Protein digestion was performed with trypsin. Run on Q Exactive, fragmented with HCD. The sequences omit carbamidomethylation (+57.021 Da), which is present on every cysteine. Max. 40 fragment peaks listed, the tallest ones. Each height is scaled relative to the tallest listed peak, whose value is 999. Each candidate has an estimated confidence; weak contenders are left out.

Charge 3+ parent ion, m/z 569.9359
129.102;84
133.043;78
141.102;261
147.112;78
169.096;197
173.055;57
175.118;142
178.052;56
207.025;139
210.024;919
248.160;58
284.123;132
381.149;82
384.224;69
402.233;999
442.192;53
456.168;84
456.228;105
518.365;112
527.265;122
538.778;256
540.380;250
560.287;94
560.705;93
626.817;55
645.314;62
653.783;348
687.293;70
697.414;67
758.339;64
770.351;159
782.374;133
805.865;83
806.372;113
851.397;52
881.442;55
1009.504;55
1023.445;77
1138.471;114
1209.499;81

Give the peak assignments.
ion	m/z
y1 +K	147.112
y2 +T	248.160
y4 +PG	402.233
y6 +QD	645.314
y7 +H	782.374
y8 +V	881.442
y9 +Q	1009.504
y12^2 +GSV	626.817
y15^2 +DGD	770.351
y16^2 +A	805.865
b2 +PA	169.096
b3 +D	284.123
b5 +GD	456.168
b13^2	653.783
y1-H2O	129.102
y4-H2O	384.224
a2	141.102
internal DG	173.055
internal HQD	381.149
y16^2 M+1	806.372

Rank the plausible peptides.
PADGDGSVQVHQDPGTK
Est. probability: 99%

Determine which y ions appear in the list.
y1, y2, y4, y6, y7, y8, y9, y12, y15 and y16.

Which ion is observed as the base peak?
The peak at m/z 402.233 is assigned to y4, which represents the last 4 residues (PGTK), charge 1+.

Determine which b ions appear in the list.
b2, b3, b5 and b13.